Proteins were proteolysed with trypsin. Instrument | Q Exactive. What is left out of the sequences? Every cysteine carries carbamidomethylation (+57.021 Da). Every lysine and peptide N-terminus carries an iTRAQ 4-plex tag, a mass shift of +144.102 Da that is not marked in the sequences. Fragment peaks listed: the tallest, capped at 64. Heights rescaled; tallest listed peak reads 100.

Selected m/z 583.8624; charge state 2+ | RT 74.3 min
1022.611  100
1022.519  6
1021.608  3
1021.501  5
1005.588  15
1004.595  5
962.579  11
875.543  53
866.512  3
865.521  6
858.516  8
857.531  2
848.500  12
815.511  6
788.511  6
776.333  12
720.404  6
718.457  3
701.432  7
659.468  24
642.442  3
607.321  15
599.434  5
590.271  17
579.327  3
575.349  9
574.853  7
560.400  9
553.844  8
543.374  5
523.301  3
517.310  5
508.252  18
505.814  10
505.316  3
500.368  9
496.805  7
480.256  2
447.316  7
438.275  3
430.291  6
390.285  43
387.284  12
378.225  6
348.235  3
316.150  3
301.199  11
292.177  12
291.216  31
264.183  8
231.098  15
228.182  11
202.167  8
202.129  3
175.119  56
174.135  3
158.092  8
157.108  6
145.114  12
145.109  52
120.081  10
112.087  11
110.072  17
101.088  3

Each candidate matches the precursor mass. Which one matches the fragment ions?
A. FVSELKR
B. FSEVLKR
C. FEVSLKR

Option: B; peptide: FSEVLKR. Matched b and y ions per candidate: 9 for A, 12 for B and 9 for C.

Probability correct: 99%
Peak assignments: {"immonium R-NH3": 112.087, "immonium F": 120.081, "tag ion": 145.109, "y1-H2O": 157.108, "y1-NH3": 158.092, "y1": 175.119, "a1": 264.183, "b1": 292.177, "internal SEV": 316.150, "y2-NH3": 430.291, "y6^2": 438.275, "y2": 447.316, "a3": 480.256, "b6^2": 496.805, "b3": 508.252, "y3-NH3": 543.374, "y3": 560.400, "parent-H2O^2": 574.853, "parent-NH3^2": 575.349, "a4": 579.327, "b4": 607.321, "y4-NH3": 642.442, "y4": 659.468, "b5": 720.404, "y5": 788.511, "y6-H2O": 857.531, "y6-NH3": 858.516, "y6": 875.543}